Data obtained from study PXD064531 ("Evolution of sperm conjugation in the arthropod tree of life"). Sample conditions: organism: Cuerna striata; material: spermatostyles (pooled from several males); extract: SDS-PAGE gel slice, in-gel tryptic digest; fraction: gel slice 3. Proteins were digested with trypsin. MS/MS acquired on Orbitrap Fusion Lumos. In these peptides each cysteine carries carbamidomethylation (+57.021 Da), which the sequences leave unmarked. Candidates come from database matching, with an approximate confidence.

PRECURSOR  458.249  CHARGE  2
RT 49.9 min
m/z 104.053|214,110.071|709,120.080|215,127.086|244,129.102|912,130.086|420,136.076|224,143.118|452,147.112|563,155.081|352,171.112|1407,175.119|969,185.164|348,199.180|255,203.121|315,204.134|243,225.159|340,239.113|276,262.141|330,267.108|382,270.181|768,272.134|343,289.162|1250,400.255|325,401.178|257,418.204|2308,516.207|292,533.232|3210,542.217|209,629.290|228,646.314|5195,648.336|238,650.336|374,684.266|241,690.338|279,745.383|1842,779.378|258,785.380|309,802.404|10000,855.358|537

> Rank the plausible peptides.
IGVLDENR
Confidence: 99%

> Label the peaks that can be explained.
143.118 a2; 171.112 b2; 175.119 y1; 270.181 b3; 272.134 y2-NH3; 289.162 y2; 401.178 y3-NH3; 418.204 y3; 516.207 y4-NH3; 533.232 y4; 629.290 y5-NH3; 646.314 y5; 745.383 y6; 785.380 y7-NH3; 802.404 y7